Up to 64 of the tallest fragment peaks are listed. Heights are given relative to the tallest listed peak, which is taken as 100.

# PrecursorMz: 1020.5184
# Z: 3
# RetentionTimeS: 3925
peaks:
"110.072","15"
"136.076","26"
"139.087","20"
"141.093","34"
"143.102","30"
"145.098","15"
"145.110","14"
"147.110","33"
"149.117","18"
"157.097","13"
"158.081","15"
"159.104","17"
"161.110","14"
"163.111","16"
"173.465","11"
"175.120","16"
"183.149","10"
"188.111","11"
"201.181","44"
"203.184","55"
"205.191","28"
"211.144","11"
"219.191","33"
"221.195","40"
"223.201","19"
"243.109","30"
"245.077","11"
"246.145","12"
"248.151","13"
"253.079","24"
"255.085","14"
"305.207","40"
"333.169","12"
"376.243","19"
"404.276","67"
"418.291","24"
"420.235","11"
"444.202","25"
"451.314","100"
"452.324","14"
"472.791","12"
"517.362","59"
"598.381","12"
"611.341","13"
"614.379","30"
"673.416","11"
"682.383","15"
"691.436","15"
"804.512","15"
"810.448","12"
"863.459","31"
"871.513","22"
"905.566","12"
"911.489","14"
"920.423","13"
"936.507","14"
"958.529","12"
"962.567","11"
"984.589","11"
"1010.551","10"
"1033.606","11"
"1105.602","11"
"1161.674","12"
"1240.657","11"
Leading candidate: (itraq8)-ATLTITGAQAEDEADYFC(cam)ALYK(itraq8)
Match confidence: almost certain
PTMs: an iTRAQ 8-plex tag on the N-terminus, carbamidomethylation on C18 and an iTRAQ 8-plex tag on K22 | Formula: C122[13C]14H211N31[15N]2O44S | Calculated monoisotopic mass: 3058.5419 Da | Cleavages seen: 11 of 21 | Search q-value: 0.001 | Observed mass: 3058.533 Da | Order not fixed by the main ion series: T2-T4, A10-Y16, C18-L20
Interpreted peaks:
m/z 451.314: y1
m/z 614.379: y2
m/z 958.529: y5
m/z 1105.602: y6
m/z 376.243: b1
m/z 691.436: b4
m/z 804.512: b5
m/z 905.566: b6
m/z 962.567: b7
m/z 1033.606: b8
m/z 1161.674: b9
m/z 673.416: b4-H2O
m/z 136.076: imm Y

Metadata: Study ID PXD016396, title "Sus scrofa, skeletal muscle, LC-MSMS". Sampled organism(s): Sus scrofa domesticus. Sample details: run type: fraction series; strain: Duroc x Landrace x Large White crossbred; material: longissimus dorsi skeletal muscle; multiplexed diets: control (1.31% lysine), lysine deficiency (0.83% lysine), lysine rescue, pooled reference; fraction: 14. Enzymatic digestion was performed using trypsin. Peptides were fragmented with HCD and the spectra were recorded on Orbitrap Fusion.